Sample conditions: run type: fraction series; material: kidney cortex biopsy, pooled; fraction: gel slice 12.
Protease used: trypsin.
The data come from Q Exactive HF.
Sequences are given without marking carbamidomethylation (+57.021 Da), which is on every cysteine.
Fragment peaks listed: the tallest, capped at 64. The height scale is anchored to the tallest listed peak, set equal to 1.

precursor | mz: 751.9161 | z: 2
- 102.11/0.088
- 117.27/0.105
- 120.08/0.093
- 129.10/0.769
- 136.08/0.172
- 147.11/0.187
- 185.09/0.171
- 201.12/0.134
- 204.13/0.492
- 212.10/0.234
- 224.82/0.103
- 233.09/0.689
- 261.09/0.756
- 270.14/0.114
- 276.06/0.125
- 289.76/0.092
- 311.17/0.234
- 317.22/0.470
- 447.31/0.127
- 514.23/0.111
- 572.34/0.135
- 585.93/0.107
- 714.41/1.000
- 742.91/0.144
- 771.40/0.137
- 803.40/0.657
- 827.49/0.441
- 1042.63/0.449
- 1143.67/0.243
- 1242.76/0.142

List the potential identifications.
EMVTSKLPNSVLGK
ID confidence: 99%
Other candidates: n/a

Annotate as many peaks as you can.
147.11: y1 +K | 204.13: y2 +G | 317.22: y3 +L | 714.41: y7 | 827.49: y8 +L | 1042.63: y10 +SK | 1143.67: y11 +T | 572.34: y11^2+ | 261.09: b2 +EM | 129.10: y1-18 | 771.40: b7-18 | 233.09: a2 | 742.91: parent-18^2+ | 201.12: internal-VT | 212.10: internal-PN

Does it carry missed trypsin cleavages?
1 (after K6).